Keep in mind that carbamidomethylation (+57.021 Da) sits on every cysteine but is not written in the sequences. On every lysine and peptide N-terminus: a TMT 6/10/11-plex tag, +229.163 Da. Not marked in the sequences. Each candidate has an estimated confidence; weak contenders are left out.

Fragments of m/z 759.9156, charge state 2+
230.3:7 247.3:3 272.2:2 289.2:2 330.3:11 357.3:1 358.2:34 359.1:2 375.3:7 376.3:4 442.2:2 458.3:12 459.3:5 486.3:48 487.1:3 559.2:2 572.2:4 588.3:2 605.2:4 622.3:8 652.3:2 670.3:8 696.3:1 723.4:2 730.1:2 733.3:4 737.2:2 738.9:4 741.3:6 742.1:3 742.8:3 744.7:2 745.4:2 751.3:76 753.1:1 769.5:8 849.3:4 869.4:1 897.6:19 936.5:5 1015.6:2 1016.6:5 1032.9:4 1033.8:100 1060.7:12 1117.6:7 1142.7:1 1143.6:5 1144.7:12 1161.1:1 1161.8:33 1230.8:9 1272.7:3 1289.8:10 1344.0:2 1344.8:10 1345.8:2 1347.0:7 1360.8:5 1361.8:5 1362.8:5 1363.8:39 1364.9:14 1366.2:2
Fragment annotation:
  289.2 y(2)
  622.3 y(5)
  849.3 y(7)
  936.5 y(8)
  1033.8 y(9)
  1161.8 y(10)
  358.2 b(1)
  486.3 b(2)
  670.3 b(4)
  769.5 b(5)
  897.6 b(6)
  1060.7 b(7)
  1117.6 b(8)
  1230.8 b(9)
  1344.8 b(10)
  272.2 y(2)-NH3
  442.2 y(4)-NH3
  605.2 y(5)-NH3
  733.3 y(6)-NH3
  1015.6 y(9)-H2O
  1016.6 y(9)-NH3
  1143.6 y(10)-H2O
  1144.7 y(10)-NH3
  330.3 a(1)
  458.3 a(2)
  751.3 p-H2O²⁺
  359.1 b(1)+i
  487.1 b(2)+i
  1345.8 b(10)+i
Proposed sequence: QQPSVQYGLNR (99%)
PTMs: only the fixed ones
Chemical formula: C63[13C]4H108N19[15N]O20
Theoretical neutral mass: 1517.8153 Da
Backbone bonds with an ion: 10 of 10
From protein: E3 ubiquitin-protein ligase HERC2 (PAPYR_6903, A0ABQ8UH86)
Residues: 3582-3592
Taxon: Paratrimastix pyriformis
Neutral mass: 1517.817 Da

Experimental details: The material is from Paratrimastix pyriformis. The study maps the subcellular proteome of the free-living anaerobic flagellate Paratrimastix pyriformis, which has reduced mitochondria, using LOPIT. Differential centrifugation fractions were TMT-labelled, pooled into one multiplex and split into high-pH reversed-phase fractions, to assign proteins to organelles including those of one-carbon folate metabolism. Sample details: material: cells; tmt channels: differential centrifugation subcellular fractions (LOPIT). Protease used: trypsin. MS2 spectra: CID, acquired on Orbitrap Fusion. Expect fragment mass errors of up to 0.5 m/z.